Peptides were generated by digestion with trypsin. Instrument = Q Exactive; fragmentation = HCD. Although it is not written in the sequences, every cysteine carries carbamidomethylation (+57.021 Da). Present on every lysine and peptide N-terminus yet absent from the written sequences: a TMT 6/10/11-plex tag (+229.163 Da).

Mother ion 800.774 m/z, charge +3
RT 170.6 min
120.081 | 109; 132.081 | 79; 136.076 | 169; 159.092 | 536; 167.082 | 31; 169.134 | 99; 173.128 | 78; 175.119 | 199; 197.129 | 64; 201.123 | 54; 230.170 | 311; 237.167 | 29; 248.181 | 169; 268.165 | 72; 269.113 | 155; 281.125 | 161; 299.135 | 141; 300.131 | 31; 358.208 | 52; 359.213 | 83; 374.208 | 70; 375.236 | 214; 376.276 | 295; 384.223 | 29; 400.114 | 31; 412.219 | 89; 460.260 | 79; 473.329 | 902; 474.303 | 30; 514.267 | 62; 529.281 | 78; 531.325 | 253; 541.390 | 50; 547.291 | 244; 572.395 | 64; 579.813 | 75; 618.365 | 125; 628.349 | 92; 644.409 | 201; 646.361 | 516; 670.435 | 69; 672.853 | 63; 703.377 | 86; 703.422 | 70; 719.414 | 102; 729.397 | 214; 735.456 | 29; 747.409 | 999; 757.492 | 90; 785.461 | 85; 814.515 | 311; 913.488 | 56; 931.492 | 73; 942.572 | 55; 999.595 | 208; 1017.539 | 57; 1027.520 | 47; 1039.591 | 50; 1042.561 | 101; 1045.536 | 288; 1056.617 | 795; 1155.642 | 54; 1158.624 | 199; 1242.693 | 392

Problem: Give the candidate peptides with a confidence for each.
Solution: ETSVTPSNLWGGQGLLGVSIR
Match probability: 99%
Next best: none close

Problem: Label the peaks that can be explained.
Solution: 175.119 (y1 +R); 375.236 (y3 +SI); 474.303 (y4 +V); 531.325 (y5 +G); 644.409 (y6 +L); 757.492 (y7 +L); 814.515 (y8 +G); 942.572 (y9 +Q); 999.595 (y10 +G); 1056.617 (y11 +G); 1242.693 (y12 +W); 359.213 (b1 +E); 460.260 (b2 +T); 547.291 (b3 +S); 646.361 (b4 +V); 747.409 (b5 +T); 931.492 (b7 +PS); 1045.536 (b8 +N); 1158.624 (b9 +L); 358.208 (y3-NH3); 1039.591 (y11-NH3); 529.281 (b3-H2O); 628.349 (b4-H2O); 729.397 (b5-H2O); 913.488 (b7-H2O); 1027.520 (b8-H2O); 618.365 (a4); 719.414 (a5); 1017.539 (a8); 173.128 (VT-CO internal); 201.123 (VT internal); 281.125 (PSN-H2O internal); 299.135 (PSN internal); 300.131 (GGQG internal); 412.219 (PSNL internal); 159.092 (imm W); 230.170 (cleaved tag)

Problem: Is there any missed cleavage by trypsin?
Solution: None present.

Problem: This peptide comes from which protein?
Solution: Golgi reassembly-stacking protein 2 (GORASP2, Q9H8Y8), residues 81 to 101.

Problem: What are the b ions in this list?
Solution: b1, b2, b3, b4, b5, b7, b8 and b9.

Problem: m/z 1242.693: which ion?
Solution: It is y12 at m/z 1242.693: the last 12 residues (WGGQGLLGVSIR), charge 1+.